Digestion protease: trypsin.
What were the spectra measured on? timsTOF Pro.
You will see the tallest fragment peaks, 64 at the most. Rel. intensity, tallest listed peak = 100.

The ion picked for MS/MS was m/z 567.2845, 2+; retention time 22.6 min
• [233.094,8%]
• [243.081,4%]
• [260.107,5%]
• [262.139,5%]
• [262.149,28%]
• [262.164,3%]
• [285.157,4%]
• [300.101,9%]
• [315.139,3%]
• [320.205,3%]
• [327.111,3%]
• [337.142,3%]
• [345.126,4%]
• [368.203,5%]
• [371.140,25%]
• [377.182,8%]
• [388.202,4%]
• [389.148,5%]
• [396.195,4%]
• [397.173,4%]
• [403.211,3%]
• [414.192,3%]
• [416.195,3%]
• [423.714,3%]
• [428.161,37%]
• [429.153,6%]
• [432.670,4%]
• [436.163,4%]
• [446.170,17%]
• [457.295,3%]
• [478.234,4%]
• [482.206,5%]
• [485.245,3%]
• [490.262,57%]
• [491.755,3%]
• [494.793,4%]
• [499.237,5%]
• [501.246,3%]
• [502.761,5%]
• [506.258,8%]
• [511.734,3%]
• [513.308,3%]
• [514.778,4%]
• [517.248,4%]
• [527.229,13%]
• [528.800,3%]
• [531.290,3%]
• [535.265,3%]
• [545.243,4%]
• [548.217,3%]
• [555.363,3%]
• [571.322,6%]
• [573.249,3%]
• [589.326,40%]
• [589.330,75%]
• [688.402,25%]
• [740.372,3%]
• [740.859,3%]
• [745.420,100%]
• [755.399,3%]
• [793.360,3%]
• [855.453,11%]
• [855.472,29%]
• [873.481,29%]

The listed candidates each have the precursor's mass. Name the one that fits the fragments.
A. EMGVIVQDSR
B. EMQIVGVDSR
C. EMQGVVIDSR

(C)
Ion matches (b and y): 4 for A, 6 for B and 11 for C.

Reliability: confident, 99%
Peak annotations: a2 233.094; b2-H2O 243.081; int. MQ 260.107; y2 262.149; int. QGV 285.157; b3-H2O 371.140; y3 377.182; b3 389.148; int. MQGV 416.195; b4-H2O 428.161; b4 446.170; y4 490.262; y9^2 502.761; b5-H2O 527.229; b5 545.243; y5-H2O 571.322; y5 589.330; y6 688.402; b7-NH3 740.372; y7 745.420; y8-H2O 855.472; y8 873.481